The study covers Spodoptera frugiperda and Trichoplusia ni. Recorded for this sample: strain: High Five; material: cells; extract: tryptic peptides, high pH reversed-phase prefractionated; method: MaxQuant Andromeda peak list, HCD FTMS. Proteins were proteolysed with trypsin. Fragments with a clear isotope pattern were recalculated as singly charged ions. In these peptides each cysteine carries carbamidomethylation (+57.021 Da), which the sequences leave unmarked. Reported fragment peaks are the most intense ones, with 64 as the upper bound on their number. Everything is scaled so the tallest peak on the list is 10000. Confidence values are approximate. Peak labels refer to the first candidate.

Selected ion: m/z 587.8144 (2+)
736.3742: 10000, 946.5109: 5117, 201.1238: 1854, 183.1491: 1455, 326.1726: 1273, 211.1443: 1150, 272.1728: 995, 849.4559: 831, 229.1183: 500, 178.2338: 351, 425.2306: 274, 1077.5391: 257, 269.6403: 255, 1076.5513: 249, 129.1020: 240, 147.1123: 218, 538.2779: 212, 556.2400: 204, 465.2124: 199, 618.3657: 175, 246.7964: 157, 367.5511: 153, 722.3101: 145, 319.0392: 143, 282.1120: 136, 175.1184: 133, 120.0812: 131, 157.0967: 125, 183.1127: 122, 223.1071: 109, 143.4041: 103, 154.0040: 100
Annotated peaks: 175.1184 [y1], 183.1491 [internal LP-CO], 201.1238 [a2], 211.1443 [internal LP], 229.1183 [b2], 272.1728 [y2], 326.1726 [b3], 425.2306 [y7^2], 465.2124 [internal PTHE], 538.2779 [y4], 736.3742 [y6], 849.4559 [y7], 946.5109 [y8]
Best candidate: DLPLPTHEPR (confidence 0.99)
Theoretical neutral mass: 1173.6142 Da; Precursor mass error: +0.0 ppm; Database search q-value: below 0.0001; Protein: Serine/threonine-protein kinase TOR (LOC113507625, A0A7E5X1F0); Residues: 1644-1653; Protein's organism: Trichoplusia ni; Residues the ladder does not order: D1-L2, P5-T6, H7-E8